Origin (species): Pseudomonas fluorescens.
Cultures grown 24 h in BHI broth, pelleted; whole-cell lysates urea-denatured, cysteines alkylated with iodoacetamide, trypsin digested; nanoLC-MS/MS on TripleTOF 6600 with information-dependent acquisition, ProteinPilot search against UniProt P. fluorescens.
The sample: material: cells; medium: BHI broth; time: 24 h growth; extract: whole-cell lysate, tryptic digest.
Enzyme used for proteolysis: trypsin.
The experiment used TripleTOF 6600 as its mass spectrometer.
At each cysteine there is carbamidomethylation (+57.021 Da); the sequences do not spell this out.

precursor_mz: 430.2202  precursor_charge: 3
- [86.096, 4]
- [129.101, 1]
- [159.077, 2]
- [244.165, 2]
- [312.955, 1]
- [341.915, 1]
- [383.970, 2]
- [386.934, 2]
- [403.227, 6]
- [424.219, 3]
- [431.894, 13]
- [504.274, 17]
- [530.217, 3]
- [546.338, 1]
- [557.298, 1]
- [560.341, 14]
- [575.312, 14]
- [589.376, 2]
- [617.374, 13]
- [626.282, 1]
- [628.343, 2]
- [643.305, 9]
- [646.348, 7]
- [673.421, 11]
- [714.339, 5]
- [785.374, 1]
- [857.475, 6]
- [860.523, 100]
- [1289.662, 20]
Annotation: y3 403.227, y4 504.274, y5 575.312, y6 646.348, b5 530.217, b6 643.305, b7 714.339, b8 785.374, y5-H2O 557.298, y6-H2O 628.343, precursor-H2O³⁺ 424.219, imm. L/I 86.096
Match: NDKDGIAATVER
Reliability: 0.90
PTMs: none | Calculated mass: 1287.6419 Da | Mass error: -2.4 ppm | Matched intensity: 27% | Bond coverage: 5 of 11 | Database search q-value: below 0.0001 | Protein's organism: Pseudomonas fluorescens